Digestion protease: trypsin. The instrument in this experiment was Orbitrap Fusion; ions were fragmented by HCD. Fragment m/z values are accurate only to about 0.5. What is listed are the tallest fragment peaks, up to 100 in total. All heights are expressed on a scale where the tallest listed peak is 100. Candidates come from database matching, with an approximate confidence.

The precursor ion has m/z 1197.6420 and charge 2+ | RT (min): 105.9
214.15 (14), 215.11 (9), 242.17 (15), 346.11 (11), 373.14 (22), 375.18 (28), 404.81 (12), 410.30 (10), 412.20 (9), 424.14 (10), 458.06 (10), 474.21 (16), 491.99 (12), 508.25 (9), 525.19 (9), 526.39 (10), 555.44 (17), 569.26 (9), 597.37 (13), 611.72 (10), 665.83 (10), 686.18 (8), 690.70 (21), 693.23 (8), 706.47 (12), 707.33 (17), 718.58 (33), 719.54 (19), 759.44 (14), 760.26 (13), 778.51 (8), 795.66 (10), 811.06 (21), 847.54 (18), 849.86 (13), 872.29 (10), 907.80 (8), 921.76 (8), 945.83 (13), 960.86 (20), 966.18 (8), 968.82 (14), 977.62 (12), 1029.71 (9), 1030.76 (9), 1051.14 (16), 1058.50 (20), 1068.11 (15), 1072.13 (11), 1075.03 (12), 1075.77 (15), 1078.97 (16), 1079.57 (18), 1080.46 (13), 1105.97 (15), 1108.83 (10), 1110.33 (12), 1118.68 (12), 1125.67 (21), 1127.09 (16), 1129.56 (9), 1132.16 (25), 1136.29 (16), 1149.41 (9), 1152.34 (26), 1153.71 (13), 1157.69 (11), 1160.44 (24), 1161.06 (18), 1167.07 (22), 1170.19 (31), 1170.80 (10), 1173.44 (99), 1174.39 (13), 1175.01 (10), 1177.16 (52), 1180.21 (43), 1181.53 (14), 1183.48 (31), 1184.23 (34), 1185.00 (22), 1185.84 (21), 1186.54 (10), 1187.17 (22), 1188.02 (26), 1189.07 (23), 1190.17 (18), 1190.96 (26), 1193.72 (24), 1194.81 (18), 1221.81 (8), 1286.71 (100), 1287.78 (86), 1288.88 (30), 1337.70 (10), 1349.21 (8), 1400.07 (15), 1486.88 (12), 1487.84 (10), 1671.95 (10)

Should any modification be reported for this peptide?
No, none.

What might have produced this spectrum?
QLMTSYALSIPASAIEPFVSIR (99%)

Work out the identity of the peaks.
y12 1286.71; y12 M+1 1287.78; y6 718.58; y3 375.18; b3 373.14; y6 M+1 719.54; y7 847.54; b6-NH3 707.33; b4 or y4 474.21; b2 242.17; a2 214.15; y10 1118.68; y14 1486.88; y14 M+1 1487.84

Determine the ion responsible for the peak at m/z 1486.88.
For m/z 1486.88, the assignment is y14: the last 14 residues (SIPASAIEPFVSIR), charge 1+.

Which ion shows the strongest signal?
What appears at m/z 1286.71 is y12, namely the last 12 residues (PASAIEPFVSIR), charge 1+.

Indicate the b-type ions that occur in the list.
b2 and b3.

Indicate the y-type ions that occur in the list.
y3, y6, y7, y10, y12 and y14.